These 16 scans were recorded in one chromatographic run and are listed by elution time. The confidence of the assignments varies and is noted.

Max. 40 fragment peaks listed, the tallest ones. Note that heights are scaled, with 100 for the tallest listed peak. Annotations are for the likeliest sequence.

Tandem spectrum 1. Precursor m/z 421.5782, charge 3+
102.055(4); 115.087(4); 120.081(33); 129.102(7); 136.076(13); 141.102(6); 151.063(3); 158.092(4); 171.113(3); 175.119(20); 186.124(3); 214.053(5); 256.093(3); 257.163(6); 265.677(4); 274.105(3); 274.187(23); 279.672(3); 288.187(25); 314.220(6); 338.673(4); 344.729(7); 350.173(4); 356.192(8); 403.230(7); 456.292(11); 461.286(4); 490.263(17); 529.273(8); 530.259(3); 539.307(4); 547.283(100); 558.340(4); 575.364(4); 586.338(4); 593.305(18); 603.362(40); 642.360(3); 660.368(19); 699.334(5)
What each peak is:
  175.119 y1 +R
  274.187 y2 +V
  403.230 y3 +E
  490.263 y4 +S
  547.283 y5 +G
  660.368 y6 +L
  539.307 y10^2
  186.124 b1 +(cam)-K
  314.220 b2 +K
  456.292 b4 +AA
  603.362 b5 +F
  158.092 y1-NH3
  257.163 y2-NH3
  529.273 y5-H2O
  530.259 y5-NH3
  642.360 y6-H2O
  586.338 b5-NH3
  575.364 a5
  171.113 LG internal
  256.093 GSE-H2O internal
  274.105 GSE internal
  102.055 imm. E
  120.081 imm. F
Best hit: (cam)-KKAAFLGSEVR
Probability: 60%
Other possibilities: K(cam)KAAFLGSEVR, probability 25%

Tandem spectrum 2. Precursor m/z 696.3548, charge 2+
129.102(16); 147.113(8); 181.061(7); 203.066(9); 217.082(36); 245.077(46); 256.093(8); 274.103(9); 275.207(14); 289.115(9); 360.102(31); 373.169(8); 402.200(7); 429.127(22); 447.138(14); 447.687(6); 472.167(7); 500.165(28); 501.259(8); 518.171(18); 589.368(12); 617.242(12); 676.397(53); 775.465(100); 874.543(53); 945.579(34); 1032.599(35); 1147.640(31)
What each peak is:
  147.113 y1 +K
  275.207 y2 +K
  589.368 y5 +SNI
  676.397 y6 +S
  775.465 y7 +V
  874.543 y8 +V
  945.579 y9 +A
  1032.599 y10 +S
  1147.640 y11 +D
  245.077 b2 +DQ(deam)
  360.102 b3 +D
  447.138 b4 +S
  518.171 b5 +A
  617.242 b6 +V
  129.102 y1-H2O
  429.127 b4-H2O
  500.165 b5-H2O
  217.082 a2
  203.066 DS internal
  256.093 DSA-H2O internal
  274.103 DSA internal
  289.115 SSN internal
  373.169 DSAV internal
  402.200 SSNI internal
Best hit: DQ(deam)DSAVVSSNIKK
Probability: 95%
Order not fixed by the main ion series: D1-Q2, S9-I11

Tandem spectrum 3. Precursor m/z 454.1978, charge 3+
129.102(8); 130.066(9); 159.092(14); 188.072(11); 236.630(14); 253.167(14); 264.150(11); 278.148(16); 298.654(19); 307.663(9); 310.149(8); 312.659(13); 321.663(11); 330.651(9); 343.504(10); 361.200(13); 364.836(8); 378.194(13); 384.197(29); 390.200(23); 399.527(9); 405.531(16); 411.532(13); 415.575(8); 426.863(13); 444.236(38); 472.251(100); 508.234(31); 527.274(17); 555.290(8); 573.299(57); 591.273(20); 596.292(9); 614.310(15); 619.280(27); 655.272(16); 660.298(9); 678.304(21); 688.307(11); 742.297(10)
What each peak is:
  361.200 y2 +RW
  655.272 y4 +M(diox)M
  742.297 y5 +S
  472.251 b4
  236.630 b4^2
  310.149 b5^2 +M(ox)
  253.167 b2-NH3
  555.290 b5-CH4SO
  688.307 b6-H2O
  159.092 imm. W
Best hit: IRSDM(ox)SM(diox)MRW
Probability: 20%
Other possibilities: IRSDM(ox)SMM(diox)RW, probability 20%

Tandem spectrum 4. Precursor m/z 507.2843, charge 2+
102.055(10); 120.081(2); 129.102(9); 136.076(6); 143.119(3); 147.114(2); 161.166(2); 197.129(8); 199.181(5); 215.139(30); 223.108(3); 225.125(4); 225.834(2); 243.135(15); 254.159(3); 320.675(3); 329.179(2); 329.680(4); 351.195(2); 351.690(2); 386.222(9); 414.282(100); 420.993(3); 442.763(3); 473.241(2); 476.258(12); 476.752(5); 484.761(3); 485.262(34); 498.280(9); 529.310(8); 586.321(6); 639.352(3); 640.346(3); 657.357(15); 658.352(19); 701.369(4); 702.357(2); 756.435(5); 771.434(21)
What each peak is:
  147.114 y1 +K
  414.282 y3 +PR(me)
  529.310 y4 +D
  658.352 y5 +E
  329.680 y5^2
  771.434 y6 +I
  386.222 y6^2
  442.763 y7^2 +L
  243.135 b2 +EL
  485.262 b4 +IE
  129.102 y1-H2O
  640.346 y5-H2O
  320.675 y5-H2O^2
  225.125 b2-H2O
  102.055 a1
  215.139 a2
  498.280 p-H2O^2
Best hit: ELIEDPR(me)K
Probability: 90%
Order not fixed by the main ion series: P6-R7

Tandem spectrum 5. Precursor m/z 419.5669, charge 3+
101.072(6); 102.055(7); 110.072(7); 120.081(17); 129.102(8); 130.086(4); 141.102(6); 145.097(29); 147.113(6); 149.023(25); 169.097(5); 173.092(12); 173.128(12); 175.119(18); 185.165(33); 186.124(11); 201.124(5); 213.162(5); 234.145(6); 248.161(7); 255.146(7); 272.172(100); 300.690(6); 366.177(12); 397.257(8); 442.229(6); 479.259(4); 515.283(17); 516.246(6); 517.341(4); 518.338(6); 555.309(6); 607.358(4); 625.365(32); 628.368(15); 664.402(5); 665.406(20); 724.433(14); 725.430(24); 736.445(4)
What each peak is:
  175.119 y1 +R
  272.172 y2 +P
  516.246 y4 +ED
  201.124 b2 +TV
  515.283 b4 +K(cam)E
  628.368 b5 +L
  255.146 y2-NH3
  724.433 b6-NH3
  173.128 a2
  102.055 imm. E
Best hit: TVK(cam)ELIEDPR
Probability: 65%
Other possibilities: TVKE(cam)LIEDPR, probability 5%

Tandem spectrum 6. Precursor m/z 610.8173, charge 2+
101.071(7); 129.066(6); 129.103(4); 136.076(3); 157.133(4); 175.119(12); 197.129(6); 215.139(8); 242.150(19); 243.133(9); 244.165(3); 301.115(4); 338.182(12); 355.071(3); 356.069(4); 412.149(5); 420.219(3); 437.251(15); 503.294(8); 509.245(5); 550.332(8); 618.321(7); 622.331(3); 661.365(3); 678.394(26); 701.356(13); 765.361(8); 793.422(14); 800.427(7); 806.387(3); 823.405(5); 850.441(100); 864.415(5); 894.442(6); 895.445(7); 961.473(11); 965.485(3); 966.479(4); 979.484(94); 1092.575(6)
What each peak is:
  175.119 y1 +R
  338.182 y2 +Y
  437.251 y3 +V
  550.332 y4 +I
  678.394 y5 +Q
  793.422 y6 +D
  850.441 y7 +G
  979.484 y8 +E
  1092.575 y9 +I
  129.066 b2 +GA
  242.150 b3 +I
  661.365 y5-NH3
  961.473 y8-H2O
  101.071 a2
  215.139 IE-CO internal
  243.133 IE internal
  301.115 GDQ internal
  136.076 imm. Y
Best hit: GAIEGDQIVYR
Probability: 99%
Order not fixed by the main ion series: G1-A2

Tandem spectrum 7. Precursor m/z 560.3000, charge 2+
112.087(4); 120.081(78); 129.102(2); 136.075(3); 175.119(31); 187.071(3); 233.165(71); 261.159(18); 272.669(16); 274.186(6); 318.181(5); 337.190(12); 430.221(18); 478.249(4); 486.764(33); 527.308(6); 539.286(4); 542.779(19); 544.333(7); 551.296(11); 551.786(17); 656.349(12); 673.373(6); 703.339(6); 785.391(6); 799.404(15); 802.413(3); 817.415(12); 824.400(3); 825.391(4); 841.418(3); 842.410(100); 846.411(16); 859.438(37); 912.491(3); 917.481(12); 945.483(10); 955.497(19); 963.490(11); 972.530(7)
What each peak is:
  175.119 y1 +R
  274.186 y2 +V
  544.333 y4 +NR
  272.669 y4^2
  673.373 y5 +E
  337.190 y5^2
  802.413 y6 +E
  859.438 y7 +G
  430.221 y7^2
  972.530 y8 +L
  486.764 y8^2
  261.159 b2 +FL
  318.181 b3 +G
  846.411 b7
  945.483 b8 +V
  527.308 y4-NH3
  656.349 y5-NH3
  785.391 y6-NH3
  842.410 y7-NH3
  955.497 y8-NH3
  478.249 y8-NH3^2
  233.165 a2
  917.481 a8
  551.296 p-H2O^2
  551.786 p-NH3^2
  187.071 GE internal
  112.087 imm. R-NH3
  120.081 imm. F
Best hit: FLGEENRVR
Probability: 99%
Order not fixed by the main ion series: N6-R7

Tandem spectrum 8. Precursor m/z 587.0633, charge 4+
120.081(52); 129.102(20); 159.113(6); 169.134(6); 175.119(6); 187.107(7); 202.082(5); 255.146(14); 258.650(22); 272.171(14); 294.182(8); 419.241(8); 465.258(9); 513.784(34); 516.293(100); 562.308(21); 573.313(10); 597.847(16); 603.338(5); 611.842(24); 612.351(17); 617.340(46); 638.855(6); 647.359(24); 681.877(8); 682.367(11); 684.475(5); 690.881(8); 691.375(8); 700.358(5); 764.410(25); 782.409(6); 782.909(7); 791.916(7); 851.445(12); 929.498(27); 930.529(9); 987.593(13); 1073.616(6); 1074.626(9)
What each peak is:
  175.119 y1 +R
  272.171 y2 +P
  419.241 y3 +F
  516.293 y4 +P
  258.650 y4^2
  617.340 y5 +T
  764.410 y6 +F
  851.445 y7 +S
  929.498 b8
  465.258 b8^2
  513.784 b9^2 +P
  562.308 b10^2 +P
  611.842 b11^2 +V
  647.359 b12^2 +A
  690.881 b13^2 +S
  255.146 y2-NH3
  700.358 y13-NH3^2
  603.338 b11-NH3^2
  638.855 b12-NH3^2
  681.877 b13-H2O^2
  682.367 b13-NH3^2
  782.409 b15-H2O^2
  782.909 b15-NH3^2
  159.113 VS-CO internal
  187.107 VS internal
  202.082 SN internal
  294.182 PPV internal
  120.081 imm. F
Best hit: KTVSK(cam)AQEPPVASNSFTPFPR
Probability: 60%
Other possibilities: KTVSKAQE(cam)PPVASNSFTPFPR, probability 5%

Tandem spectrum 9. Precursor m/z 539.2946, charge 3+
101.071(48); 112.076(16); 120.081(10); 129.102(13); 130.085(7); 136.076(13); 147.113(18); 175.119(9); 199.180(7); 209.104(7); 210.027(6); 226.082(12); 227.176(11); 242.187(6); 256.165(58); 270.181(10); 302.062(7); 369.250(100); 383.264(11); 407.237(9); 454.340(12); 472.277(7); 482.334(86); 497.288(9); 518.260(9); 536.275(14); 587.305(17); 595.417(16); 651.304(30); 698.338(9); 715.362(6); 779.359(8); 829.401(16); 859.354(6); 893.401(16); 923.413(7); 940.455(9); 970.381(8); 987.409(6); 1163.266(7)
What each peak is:
  147.113 y1 +K
  407.237 y3 +M(ox)L
  536.275 y4 +E
  651.304 y5 +D
  779.359 y6 +Q
  893.401 y7 +N
  256.165 b2 +(fo)-VK
  369.250 b3 +L
  482.334 b4 +L
  595.417 b5 +I
  129.102 y1-H2O
  130.085 y1-NH3
  242.187 y2-H2O
  472.277 y4-CH4SO
  518.260 y4-H2O
  587.305 y5-CH4SO
  715.362 y6-CH4SO
  829.401 y7-CH4SO
  454.340 a4
  199.180 LL-CO internal
  227.176 LL internal
  101.071 imm. Q
Best hit: (fo)-VKLLIQNQDEM(ox)LK
Probability: 45%
Other possibilities: (fo)-VKILIQNQDEM(ox)IK, probability 45%

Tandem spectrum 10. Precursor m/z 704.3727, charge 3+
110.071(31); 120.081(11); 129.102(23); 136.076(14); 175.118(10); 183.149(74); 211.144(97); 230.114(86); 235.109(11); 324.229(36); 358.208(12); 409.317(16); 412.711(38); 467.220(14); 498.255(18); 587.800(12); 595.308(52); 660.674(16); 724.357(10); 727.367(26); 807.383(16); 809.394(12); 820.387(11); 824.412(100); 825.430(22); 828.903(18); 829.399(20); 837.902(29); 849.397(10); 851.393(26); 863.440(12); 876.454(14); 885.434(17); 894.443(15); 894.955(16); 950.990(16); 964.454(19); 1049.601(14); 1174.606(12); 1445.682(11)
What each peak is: none made
Best hit: no reliable match

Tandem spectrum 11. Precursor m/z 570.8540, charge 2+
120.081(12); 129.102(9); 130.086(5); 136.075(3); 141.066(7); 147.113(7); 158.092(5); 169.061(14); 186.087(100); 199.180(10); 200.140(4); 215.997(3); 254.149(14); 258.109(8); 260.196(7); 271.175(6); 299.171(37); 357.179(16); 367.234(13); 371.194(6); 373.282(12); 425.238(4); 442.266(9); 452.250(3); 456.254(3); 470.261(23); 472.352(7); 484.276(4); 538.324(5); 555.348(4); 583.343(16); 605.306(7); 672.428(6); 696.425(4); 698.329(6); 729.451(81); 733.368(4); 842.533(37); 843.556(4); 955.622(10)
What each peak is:
  147.113 y1 +K
  260.196 y2 +I
  373.282 y3 +L
  472.352 y4 +V
  672.428 y6 +AE
  729.451 y7 +G
  842.533 y8 +L
  955.622 y9 +L
  186.087 b2 +AN
  299.171 b3 +L
  129.102 y1-H2O
  130.086 y1-NH3
  169.061 b2-NH3
  452.250 b5-NH3
  158.092 a2
  271.175 a3
  258.109 GAE internal
  357.179 GAEV internal
  371.194 LGAE internal
Best hit: ANLLGAEVLIK
Probability: 99%
Order not fixed by the main ion series: A1-N2, A6-E7

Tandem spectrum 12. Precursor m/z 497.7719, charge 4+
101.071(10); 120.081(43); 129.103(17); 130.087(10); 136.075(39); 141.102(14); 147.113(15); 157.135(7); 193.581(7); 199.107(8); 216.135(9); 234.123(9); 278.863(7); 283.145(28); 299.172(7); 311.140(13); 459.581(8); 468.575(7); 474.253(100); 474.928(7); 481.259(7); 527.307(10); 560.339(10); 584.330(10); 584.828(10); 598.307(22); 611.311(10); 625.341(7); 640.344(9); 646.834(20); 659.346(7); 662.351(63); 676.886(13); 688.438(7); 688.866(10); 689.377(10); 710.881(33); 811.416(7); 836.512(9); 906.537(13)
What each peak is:
  147.113 y1 +K
  560.339 y4 +DK(cam)I
  688.438 y5 +K
  906.537 y7 +AF
  527.307 y8^2 +F
  584.330 y9^2 +N
  311.140 b2 +YF
  129.103 y1-H2O
  130.087 y1-NH3
  283.145 a2
  299.172 ALN internal
  101.071 imm. Q
  120.081 imm. F
  136.075 imm. Y
  584.828 y9^2 isotope
Best hit: YFPTQALNFAFKDK(cam)IK
Probability: 35%

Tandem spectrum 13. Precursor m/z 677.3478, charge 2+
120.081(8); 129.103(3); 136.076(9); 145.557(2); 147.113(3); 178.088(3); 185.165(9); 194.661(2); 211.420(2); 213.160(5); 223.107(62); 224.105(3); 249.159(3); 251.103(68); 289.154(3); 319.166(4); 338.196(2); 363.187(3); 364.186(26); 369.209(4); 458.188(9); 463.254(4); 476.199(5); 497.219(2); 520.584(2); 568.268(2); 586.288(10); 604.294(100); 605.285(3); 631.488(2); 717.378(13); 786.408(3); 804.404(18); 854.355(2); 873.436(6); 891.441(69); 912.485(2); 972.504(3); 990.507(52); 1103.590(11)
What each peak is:
  147.113 y1 +K
  363.187 y3 +TD
  604.294 y6 +PGS
  717.378 y7 +L
  804.404 y8 +S
  891.441 y9 +S
  990.507 y10 +V
  1103.590 y11 +I
  251.103 b2 +SY
  364.186 b3 +I
  463.254 b4 +V
  129.103 y1-H2O
  586.288 y6-H2O
  873.436 y9-H2O
  972.504 y10-H2O
  223.107 a2
  185.165 IV-CO internal
  213.160 IV internal
  458.188 PGSTD internal
  136.076 imm. Y
Best hit: SYIVSSLPGSTDK
Probability: 99%
Order not fixed by the main ion series: S1-Y2, P8-S10, T11-D12

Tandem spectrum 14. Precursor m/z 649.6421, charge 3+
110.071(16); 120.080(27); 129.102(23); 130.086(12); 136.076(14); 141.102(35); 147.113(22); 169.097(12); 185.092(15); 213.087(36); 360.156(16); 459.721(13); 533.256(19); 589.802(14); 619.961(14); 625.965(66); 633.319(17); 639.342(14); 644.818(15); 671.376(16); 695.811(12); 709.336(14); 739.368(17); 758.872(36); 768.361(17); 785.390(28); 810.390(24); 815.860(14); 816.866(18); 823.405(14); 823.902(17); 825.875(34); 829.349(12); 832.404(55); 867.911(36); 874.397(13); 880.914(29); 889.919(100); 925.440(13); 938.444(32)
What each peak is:
  147.113 y1 +K
  709.336 y12^2
  758.872 y13^2 +V
  832.404 y14^2 +F
  889.919 y15^2 +D
  938.444 y16^2 +P
  625.965 y16^3
  169.097 b2 +AP
  129.102 y1-H2O
  130.086 y1-NH3
  671.376 y6-NH3
  823.405 y14-H2O^2
  880.914 y15-H2O^2
  141.102 a2
  185.092 PD-CO internal
  213.087 PD internal
  360.156 PDF internal
  120.080 imm. F
  823.902 y14-H2O^2 isotope
Best hit: APDFVESNTIFNLNTVK + a calcium ion in place of two protons (+37.947 Da) (site open)
Probability: 40%

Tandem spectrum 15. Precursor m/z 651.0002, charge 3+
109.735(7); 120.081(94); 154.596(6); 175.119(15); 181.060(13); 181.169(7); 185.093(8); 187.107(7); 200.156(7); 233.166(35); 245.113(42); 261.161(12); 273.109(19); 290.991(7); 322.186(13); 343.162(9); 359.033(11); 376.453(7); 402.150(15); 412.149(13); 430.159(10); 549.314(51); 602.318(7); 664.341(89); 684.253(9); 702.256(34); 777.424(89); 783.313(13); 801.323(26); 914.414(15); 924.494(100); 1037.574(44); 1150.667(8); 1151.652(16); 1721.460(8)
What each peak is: none made
Best hit: no confident match

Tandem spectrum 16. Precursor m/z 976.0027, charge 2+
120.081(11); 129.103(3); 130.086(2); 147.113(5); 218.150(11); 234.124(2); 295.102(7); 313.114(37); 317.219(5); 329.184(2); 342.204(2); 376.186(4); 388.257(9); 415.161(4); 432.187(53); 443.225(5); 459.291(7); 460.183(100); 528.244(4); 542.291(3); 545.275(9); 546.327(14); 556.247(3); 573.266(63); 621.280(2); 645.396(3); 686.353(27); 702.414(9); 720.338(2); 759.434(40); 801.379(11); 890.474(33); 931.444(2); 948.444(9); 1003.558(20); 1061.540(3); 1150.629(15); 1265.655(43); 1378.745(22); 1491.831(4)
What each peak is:
  147.113 y1 +K
  218.150 y2 +A
  317.219 y3 +V
  388.257 y4 +A
  459.291 y5 +A
  546.327 y6 +S
  645.396 y7 +V
  702.414 y8 +G
  759.434 y9 +G
  890.474 y10 +M
  1003.558 y11 +L
  1150.629 y12 +F
  1265.655 y13 +D
  1378.745 y14 +I
  1491.831 y15 +L
  313.114 b3 +(pyro)-ESN
  460.183 b4 +F
  573.266 b5 +L
  686.353 b6 +I
  801.379 b7 +D
  948.444 b8 +F
  1061.540 b9 +L
  129.103 y1-H2O
  130.086 y1-NH3
  295.102 b3-H2O
  556.247 b5-NH3
  432.187 a4
  545.275 a5
  329.184 VSAA internal
  342.204 LID internal
  376.186 IDF internal
  120.081 imm. F
Best hit: (pyro)-ESNFLIDFLMGGVSAAVAK
Probability: 75%

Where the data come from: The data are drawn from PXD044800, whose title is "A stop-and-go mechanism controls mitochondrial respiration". This one is from Saccharomyces cerevisiae. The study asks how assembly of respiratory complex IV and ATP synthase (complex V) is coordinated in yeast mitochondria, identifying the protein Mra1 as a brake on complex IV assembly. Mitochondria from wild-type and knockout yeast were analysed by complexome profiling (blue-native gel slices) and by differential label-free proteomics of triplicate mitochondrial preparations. Proteins were digested with trypsin. Acquisition was done on Orbitrap Exploris 480.